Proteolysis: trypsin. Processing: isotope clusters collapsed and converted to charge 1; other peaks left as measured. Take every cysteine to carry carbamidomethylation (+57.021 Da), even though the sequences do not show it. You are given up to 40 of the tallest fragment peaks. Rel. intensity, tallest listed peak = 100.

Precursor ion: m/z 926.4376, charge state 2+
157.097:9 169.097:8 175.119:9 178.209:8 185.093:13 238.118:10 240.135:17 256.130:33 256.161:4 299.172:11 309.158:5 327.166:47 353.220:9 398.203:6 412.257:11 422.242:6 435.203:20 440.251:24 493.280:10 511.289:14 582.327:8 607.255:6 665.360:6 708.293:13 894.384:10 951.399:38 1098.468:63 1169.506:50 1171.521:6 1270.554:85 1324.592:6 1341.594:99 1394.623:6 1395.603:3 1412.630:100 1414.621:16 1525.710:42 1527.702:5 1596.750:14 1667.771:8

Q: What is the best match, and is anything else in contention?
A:
- SPAALAATAFGWTGN[Deamidated]MER | 98%

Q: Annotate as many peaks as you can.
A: 175.119 is y1 | 435.203 is y3 | 607.255 is y5 | 708.293 is y6 | 894.384 is y7 | 951.399 is y8 | 1098.468 is y9 | 1169.506 is y10 | 1270.554 is y11 | 1341.594 is y12 | 1412.630 is y13 | 1525.710 is y14 | 1596.750 is y15 | 185.093 is b2 | 256.130 is b3 | 327.166 is b4 | 440.251 is b5 | 511.289 is b6 | 582.327 is b7 | 1394.623 is y13-H2O | 1395.603 is y13-NH3 | 238.118 is b3-H2O | 309.158 is b4-H2O | 422.242 is b5-H2O | 493.280 is b6-H2O | 665.360 is b8-H2O | 157.097 is a2 | 299.172 is a4 | 412.257 is a5 | 169.097 is internal-PA | 240.135 is internal-PAA | 353.220 is internal-PAAL

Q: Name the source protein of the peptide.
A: Endoplasmin (LOC118262141, A0A9R0EES5, Spodoptera frugiperda), residues 640 to 657; it is shared, with other genes numbering 3.

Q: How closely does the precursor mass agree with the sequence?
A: The calculated m/z is 926.4383, so the error is -0.8 ppm.

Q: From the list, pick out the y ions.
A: y1, y3, y5, y6, y7, y8, y9, y10, y11, y12, y13, y14 and y15.

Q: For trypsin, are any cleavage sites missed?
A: There are none.